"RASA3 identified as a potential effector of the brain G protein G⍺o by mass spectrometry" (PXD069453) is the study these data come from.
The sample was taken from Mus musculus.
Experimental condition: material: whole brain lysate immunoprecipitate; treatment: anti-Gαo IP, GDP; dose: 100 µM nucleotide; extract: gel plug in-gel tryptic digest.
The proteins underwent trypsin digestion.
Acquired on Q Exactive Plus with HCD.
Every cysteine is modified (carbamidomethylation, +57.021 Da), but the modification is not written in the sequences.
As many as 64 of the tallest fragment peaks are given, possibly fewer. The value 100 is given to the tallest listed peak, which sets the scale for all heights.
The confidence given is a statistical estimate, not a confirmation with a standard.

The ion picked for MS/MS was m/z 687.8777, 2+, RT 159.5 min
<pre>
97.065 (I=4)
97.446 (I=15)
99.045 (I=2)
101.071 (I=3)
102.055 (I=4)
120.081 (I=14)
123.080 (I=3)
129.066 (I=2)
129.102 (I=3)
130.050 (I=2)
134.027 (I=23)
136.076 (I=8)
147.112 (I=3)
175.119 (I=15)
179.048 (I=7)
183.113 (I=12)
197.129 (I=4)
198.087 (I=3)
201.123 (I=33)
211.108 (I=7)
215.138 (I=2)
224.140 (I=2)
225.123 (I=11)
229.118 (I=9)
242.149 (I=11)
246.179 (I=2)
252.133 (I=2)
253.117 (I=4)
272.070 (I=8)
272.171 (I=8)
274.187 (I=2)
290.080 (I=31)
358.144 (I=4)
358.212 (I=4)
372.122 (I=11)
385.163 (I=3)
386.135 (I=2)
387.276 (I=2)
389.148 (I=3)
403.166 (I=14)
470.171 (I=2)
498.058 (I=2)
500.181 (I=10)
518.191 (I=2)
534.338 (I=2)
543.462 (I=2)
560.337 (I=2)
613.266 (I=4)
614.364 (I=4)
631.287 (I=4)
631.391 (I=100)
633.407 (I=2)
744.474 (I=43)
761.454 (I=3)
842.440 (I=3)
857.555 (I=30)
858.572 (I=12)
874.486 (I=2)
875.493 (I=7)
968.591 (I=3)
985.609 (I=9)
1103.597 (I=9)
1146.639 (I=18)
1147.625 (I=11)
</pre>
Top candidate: EVCQ(+0.98)LLPFLVR
Estimated probability: 99%
Monoisotopic mass: 1373.7377 Da | Precursor mass error: +2.3 ppm | Matched intensity: 60% | Cleavages seen: 9 of 10 | Taxon: Mus musculus | Neutral mass: 1373.741 Da | Stretches of unproven order: E1-V2
Fragment ions: 175.119 y1 | 274.187 y2 | 387.276 y3 | 534.338 y4 | 631.391 y5 | 744.474 y6 | 857.555 y7 | 1146.639 y9 | 229.118 b2 | 389.148 b3 | 518.191 b4 | 614.364 y5-NH3 | 211.108 b2-H2O | 500.181 b4-H2O | 613.266 b5-H2O | 102.055 a1 | 201.123 a2 | 290.080 int. CQ(+0.98) | 358.212 int. LPF | 403.166 int. CQ(+0.98)L | 120.081 F immonium